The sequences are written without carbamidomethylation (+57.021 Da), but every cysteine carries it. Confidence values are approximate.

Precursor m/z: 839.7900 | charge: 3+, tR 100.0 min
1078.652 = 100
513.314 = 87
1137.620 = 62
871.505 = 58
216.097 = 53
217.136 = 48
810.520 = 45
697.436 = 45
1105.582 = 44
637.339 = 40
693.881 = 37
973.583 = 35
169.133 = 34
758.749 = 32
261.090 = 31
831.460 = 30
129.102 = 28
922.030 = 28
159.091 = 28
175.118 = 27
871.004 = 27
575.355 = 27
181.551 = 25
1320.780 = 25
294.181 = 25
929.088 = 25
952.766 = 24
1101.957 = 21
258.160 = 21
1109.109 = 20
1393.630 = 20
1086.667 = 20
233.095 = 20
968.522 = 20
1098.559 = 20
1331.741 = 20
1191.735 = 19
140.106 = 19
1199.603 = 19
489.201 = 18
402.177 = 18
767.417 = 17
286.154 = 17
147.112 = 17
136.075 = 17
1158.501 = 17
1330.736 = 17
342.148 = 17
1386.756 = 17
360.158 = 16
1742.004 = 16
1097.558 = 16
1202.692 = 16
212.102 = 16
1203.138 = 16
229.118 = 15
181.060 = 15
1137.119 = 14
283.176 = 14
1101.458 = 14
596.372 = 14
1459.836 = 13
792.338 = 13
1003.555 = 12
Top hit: IMGPNYTPGKKEDLYLK(+56.03)PIQR
Estimated probability: 40%
Lower-ranked matches: anything else, probability 60%
Neutral mass: 2516.348 Da
Fragment annotation: y1+ (175.118) | y4+ (513.314) | y5+ (697.436) | y6+ (810.520) | y7+ (973.583) | y8+ (1086.667) | y10+ (1330.736) | y14++ (871.004) | y19++ (1137.119) | y2-NH3+ (286.154) | a2+ (217.136) | int. PGK (283.176) | Imm-Y (136.075) | y10+ isotope (1331.741)

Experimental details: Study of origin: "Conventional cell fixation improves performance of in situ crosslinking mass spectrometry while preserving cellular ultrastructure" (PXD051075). Organisms in this study: Escherichia coli and Homo sapiens. Sample details: strain: A549; material: cells; treatment: no fixation; dose: 1 mM labeling reagent; time: 30 min labeling; medium: Ham's F-12K with 10% FBS. Protein digestion was performed with trypsin. Spectra were acquired by HCD fragmentation; the instrument was Orbitrap Eclipse.